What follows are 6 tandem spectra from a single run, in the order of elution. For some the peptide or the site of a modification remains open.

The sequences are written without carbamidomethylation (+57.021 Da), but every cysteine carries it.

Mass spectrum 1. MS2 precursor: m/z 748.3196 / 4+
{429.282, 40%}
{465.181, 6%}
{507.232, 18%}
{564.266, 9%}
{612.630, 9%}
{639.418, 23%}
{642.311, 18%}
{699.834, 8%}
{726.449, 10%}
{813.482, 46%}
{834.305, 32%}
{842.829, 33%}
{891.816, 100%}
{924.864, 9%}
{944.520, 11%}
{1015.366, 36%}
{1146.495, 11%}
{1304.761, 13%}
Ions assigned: 429.282 -> y4; 639.418 -> y6 +PL; 726.449 -> y7 +S; 813.482 -> y8 +S; 944.520 -> y9 +M; 834.305 -> b14^2; 891.816 -> b15^2 +D; 842.829 -> b15-H3PO4^2; 1015.366 -> b17-NH3^2
Potential peptides:
#1 GRLDSS(+79.97)EMDHSENEDYTMSSPLPGKK (doubtful, 30%)
#2 GRLDS(+79.97)SEMDHSENEDYTMSSPLPGKK (doubtful, 30%)
#3 GRLDSSEMDHS(+79.97)ENEDYTMSSPLPGKK (doubtful, 30%)
Protein match: Sister chromatid cohesion protein PDS5 homolog B (PDS5B, Q9NTI5)

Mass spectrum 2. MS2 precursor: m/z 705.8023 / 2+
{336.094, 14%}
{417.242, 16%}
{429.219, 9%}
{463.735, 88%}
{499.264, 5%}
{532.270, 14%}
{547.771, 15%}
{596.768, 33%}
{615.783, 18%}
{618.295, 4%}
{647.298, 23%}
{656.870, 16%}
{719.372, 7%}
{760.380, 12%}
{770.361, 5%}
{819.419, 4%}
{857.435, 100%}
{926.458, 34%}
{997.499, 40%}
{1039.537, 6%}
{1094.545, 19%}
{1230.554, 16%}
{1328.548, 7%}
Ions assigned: 417.242 -> y3 +IER; 532.270 -> y4 +D; 647.298 -> y5 +D; 760.380 -> y6 +I; 857.435 -> y7 +P; 429.219 -> y7^2; 596.768 -> y10^2 +PAS(+79.97); 926.458 -> y8-H3PO4; 463.735 -> y8-H3PO4^2; 997.499 -> y9-H3PO4; 1094.545 -> y10-H3PO4; 547.771 -> y10-H3PO4^2; 336.094 -> PAS(+79.97) internal
Potential peptides:
#1 MSPAS(+79.97)PIDDIER (confident, 99%)
Precursor error: +0.2 ppm
Backbone bonds with an ion: 6 of 11
Protein match: ELL-associated factor 2 (EAF2, Q96CJ1)

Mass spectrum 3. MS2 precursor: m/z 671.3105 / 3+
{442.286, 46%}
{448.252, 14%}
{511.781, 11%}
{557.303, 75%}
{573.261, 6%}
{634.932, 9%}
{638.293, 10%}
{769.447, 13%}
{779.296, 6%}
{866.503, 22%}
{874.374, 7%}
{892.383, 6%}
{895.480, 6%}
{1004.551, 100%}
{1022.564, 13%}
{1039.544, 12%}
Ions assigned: 442.286 -> y4; 557.303 -> y5 +D; 769.447 -> y7 +VL; 866.503 -> y8 +P; 779.296 -> b8; 892.383 -> b9 +I; 1022.564 -> y10-H3PO4; 511.781 -> y10-H3PO4^2; 874.374 -> b9-H2O
Potential peptides:
#1 AGM(+15.99)SSNQSISS(+79.97)PVLDAVPR (leaning, 80%)
#2 AGM(+15.99)SSNQSIS(+79.97)SPVLDAVPR (doubtful, 10%)
Protein match: Serine/arginine repetitive matrix protein 2 (SRRM2, Q9UQ35)

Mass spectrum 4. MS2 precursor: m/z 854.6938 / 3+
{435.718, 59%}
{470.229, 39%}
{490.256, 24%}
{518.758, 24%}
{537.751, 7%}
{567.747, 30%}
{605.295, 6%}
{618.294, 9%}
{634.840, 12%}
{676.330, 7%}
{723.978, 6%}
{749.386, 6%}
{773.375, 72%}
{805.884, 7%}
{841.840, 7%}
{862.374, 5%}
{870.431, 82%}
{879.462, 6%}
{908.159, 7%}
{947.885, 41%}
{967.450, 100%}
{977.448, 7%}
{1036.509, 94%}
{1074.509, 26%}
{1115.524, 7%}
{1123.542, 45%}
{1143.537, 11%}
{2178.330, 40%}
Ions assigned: 490.256 -> y4; 605.295 -> y5 +D; 676.330 -> y6 +A; 773.375 -> y7 +P; 870.431 -> y8 +P; 435.718 -> y8^2; 567.747 -> y10^2 +PS(+79.97); 470.229 -> y9-H3PO4^2; 1036.509 -> y10-H3PO4; 518.758 -> y10-H3PO4^2; 1123.542 -> y11-H3PO4
Potential peptides:
#1 DASAQQDSYEFVSPS(+79.97)PPADVSER (fairly confident, 90%)
Precursor error: +0.0 ppm
Backbone bonds with an ion: 6 of 22
Protein match: BRCA1-associated RING domain protein 1 (BARD1, Q99728)

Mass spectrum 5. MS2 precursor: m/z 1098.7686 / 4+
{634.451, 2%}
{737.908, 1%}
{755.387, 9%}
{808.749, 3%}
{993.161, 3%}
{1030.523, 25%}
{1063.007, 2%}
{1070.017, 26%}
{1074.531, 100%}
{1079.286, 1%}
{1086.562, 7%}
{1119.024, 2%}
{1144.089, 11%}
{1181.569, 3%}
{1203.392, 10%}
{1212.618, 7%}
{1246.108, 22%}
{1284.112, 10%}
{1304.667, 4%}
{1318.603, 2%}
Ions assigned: 755.387 -> y7; 1070.017 -> y18^2; 1074.531 -> b10; 1318.603 -> b12 +ED; 1119.024 -> b21-NH3^2
Potential peptides:
#1 TGSSLLKEEEEDGQEGSIHNLPLVTS(+79.97)QRPFYDGPMPTPR (doubtful, 20%)
#2 TGSSLLKEEEEDGQEGSIHNLPLVTSQRPFY(+79.97)DGPMPTPR (doubtful, 20%)
#3 TGSSLLKEEEEDGQEGSIHNLPLVT(+79.97)SQRPFYDGPMPTPR (doubtful, 10%)
#4 TGSSLLKEEEEDGQEGS(+79.97)IHNLPLVTSQRPFYDGPMPTPR (doubtful, 5%)

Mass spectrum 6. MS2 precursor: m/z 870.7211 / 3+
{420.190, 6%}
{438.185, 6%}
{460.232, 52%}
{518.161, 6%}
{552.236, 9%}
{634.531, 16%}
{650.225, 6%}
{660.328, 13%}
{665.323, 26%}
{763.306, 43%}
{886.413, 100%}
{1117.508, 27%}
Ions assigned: 460.232 -> y4; 660.328 -> y6 +AE; 886.413 -> y8 +PE; 650.225 -> b6; 763.306 -> b7 +L; 518.161 -> b5-H2O; 552.236 -> b6-H3PO4; 665.323 -> b7-H3PO4
Potential peptides:
#1 (-17.03)-QGS(+79.97)SLNLFEDVQITEPEAEPESK (doubtful, 30%)
#2 (-17.03)-QGSS(+79.97)LNLFEDVQITEPEAEPESK (doubtful, 30%)

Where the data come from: The sample analysed here came from Homo sapiens. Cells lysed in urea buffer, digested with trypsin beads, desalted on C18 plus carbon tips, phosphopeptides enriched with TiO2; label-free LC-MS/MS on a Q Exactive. The sample: strain: MV4-11; material: acute myeloid leukaemia cell line cells; health: acute myeloid leukaemia; treatment: cytarabine; dose: 2 µM; time: 24 h; extract: phosphopeptide enrichment (TiO2). Cleaved with trypsin. MS/MS acquired on Q Exactive.